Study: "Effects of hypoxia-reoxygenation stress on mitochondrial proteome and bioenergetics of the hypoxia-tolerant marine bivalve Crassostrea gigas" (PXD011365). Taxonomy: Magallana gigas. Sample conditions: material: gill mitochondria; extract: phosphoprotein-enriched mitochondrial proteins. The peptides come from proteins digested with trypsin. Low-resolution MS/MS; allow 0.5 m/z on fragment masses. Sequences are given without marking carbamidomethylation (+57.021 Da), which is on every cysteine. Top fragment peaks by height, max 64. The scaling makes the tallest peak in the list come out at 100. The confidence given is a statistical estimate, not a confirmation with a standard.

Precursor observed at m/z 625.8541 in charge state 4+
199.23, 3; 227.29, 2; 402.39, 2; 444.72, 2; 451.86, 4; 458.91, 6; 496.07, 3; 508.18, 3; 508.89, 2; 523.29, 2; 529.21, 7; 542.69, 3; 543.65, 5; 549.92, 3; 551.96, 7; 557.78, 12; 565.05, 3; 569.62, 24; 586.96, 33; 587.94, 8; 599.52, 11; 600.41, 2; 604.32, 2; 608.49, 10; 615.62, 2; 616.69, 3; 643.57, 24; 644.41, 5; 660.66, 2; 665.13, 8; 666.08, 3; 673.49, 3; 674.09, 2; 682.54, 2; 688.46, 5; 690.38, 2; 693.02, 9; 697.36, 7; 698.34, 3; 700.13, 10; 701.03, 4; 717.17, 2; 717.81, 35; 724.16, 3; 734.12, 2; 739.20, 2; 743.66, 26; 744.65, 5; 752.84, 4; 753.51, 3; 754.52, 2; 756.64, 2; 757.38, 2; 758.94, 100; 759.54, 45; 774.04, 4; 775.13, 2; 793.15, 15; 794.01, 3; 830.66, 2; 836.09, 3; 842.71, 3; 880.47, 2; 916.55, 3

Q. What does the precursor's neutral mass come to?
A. (m/z − 1.00728) × 4 = 2499.387 Da.

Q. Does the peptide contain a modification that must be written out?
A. No, nothing to report.

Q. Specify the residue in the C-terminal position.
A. Residue: lysine (K).

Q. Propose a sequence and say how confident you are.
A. LIPQHDIVVSLLPYVFHPDVAK
Confidence in the match: 99%

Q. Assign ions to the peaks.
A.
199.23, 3 [a2]; 227.29, 2 [b2]; 402.39, 2 [?]; 444.72, 2 [?]; 451.86, 4 [?]; 458.91, 6 [?]; 496.07, 3 [?]; 508.18, 3 [?]; 508.89, 2 [?]; 523.29, 2 [?]; 529.21, 7 [?]; 542.69, 3 [?]; 543.65, 5 [?]; 549.92, 3 [?]; 551.96, 7 [?]; 557.78, 12 [?]; 565.05, 3 [?]; 569.62, 24 [?]; 586.96, 33 [y10 2+]; 587.94, 8 [?]; 599.52, 11 [b11-H2O 2+]; 600.41, 2 [?]; 604.32, 2 [?]; 608.49, 10 [b11 2+]; 615.62, 2 [?]; 616.69, 3 [?]; 643.57, 24 [y11 2+]; 644.41, 5 [?]; 660.66, 2 [?]; 665.13, 8 [b12 2+]; 666.08, 3 [?]; 673.49, 3 [?]; 674.09, 2 [?]; 682.54, 2 [?]; 688.46, 5 [?]; 690.38, 2 [?]; 693.02, 9 [?]; 697.36, 7 [?]; 698.34, 3 [?]; 700.13, 10 [y12 2+]; 701.03, 4 [?]; 717.17, 2 [?]; 717.81, 35 [?]; 724.16, 3 [?]; 734.12, 2 [?]; 739.20, 2 [?]; 743.66, 26 [y13 2+]; 744.65, 5 [?]; 752.84, 4 [?]; 753.51, 3 [?]; 754.52, 2 [?]; 756.64, 2 [?]; 757.38, 2 [?]; 758.94, 100 [y20 3+]; 759.54, 45 [?]; 774.04, 4 [?]; 775.13, 2 [?]; 793.15, 15 [y14 2+]; 794.01, 3 [?]; 830.66, 2 [?]; 836.09, 3 [?]; 842.71, 3 [y15 2+]; 880.47, 2 [?]; 916.55, 3 [b8]

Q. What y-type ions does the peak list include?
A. y10, y11, y12, y13, y14, y15 and y20.

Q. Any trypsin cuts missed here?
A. Count: 0.

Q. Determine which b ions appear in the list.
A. b2, b8, b11 and b12.

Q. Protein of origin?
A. Saccharopine dehydrogenase (NAD(+), L-glutamate-forming) (A0A8W8LL21), residues 591 to 612 (shared; other genes: 1).